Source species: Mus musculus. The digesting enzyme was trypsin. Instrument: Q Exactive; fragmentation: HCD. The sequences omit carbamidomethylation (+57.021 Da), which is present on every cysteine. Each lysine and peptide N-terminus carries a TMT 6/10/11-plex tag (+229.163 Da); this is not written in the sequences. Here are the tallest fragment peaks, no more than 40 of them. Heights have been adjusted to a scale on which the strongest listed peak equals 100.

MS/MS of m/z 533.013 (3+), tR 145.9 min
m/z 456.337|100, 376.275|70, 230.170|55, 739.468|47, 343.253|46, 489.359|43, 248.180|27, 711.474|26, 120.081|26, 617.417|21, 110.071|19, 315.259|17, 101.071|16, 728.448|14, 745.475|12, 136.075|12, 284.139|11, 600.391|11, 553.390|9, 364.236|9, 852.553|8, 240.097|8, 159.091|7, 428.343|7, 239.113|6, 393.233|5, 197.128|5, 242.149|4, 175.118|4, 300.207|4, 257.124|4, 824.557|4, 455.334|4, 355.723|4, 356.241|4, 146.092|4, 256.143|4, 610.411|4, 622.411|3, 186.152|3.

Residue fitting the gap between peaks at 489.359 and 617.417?
The gap is 128.058, which matches glutamine (Q), residue mass 128.059.

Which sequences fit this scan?
IIPWIQQLK
How sure: secure
Also possible: n/a

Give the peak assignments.
101.071 imm(Q), 159.091 imm(W), 230.170 cleaved tag, 242.149 IQ internal, 256.143 PW-CO internal, 257.124 QQ internal, 284.139 PW internal, 315.259 a1, 343.253 b1, 376.275 y1, 428.343 a2, 456.337 b2, 489.359 y2, 553.390 b3, 600.391 y3-NH3, 617.417 y3, 711.474 a4, 728.448 y4-NH3, 739.468 b4, 745.475 y4, 824.557 a5, 852.553 b5